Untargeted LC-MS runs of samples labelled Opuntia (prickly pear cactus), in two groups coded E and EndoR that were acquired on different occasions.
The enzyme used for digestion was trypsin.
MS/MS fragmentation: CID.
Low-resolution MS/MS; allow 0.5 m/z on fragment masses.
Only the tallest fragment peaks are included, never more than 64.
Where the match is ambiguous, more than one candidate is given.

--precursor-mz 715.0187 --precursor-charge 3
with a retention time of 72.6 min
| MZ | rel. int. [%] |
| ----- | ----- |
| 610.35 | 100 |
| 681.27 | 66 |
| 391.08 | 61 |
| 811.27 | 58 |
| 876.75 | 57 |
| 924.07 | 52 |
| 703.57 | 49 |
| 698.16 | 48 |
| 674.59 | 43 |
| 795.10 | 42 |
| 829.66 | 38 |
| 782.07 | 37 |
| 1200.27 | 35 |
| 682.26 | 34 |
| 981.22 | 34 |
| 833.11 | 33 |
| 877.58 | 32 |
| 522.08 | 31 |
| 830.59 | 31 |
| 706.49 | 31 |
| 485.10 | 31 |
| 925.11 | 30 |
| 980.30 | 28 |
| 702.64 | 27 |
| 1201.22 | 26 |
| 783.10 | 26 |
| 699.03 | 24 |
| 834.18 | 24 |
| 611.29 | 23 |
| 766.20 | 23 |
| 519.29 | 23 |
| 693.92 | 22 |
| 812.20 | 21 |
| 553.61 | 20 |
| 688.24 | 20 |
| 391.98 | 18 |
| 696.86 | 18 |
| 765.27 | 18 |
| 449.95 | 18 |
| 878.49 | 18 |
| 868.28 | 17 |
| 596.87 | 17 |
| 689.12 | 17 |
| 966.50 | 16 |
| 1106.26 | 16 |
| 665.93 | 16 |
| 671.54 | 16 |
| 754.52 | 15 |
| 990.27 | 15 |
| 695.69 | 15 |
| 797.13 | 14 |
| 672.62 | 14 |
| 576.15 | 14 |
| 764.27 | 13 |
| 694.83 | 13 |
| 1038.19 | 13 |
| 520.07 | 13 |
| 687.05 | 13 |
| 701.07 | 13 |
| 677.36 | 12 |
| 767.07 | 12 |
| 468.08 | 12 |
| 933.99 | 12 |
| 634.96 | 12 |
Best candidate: VLSANPEAPLNIEC[+57.0215]LMDEK [99%]
PTMs: carbamidomethylation on C14; Mass error: +0.3 ppm; Intensity explained: 47%; Bonds covered: 9 of 18; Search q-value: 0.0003; Observed mass: 2142.034 Da
Peaks accounted for: y3 +DEK = 391.08 | y4 +M = 522.08 | y5 +L = 634.96 | y6 +C[+57.0215] = 795.10 | y7 +E = 924.07 | y8²⁺ +I = 519.29 | y9²⁺ +N = 576.15 | y11²⁺ +PL = 681.27 | y14²⁺ +PEA = 829.66 | b5 = 485.10 | b8 +PEA = 782.07 | b11 +PLN = 1106.26 | b11²⁺ = 553.61 | b12²⁺ +I = 610.35 | b13²⁺ +E = 674.59 | b15²⁺ +C[+57.0215]L = 811.27 | b16²⁺ +M = 876.75 | b5-NH3 = 468.08 | b8-H2O = 764.27 | b8-NH3 = 765.27 | b13-H2O²⁺ = 665.93 | y3+i = 391.98 | y7+i = 925.11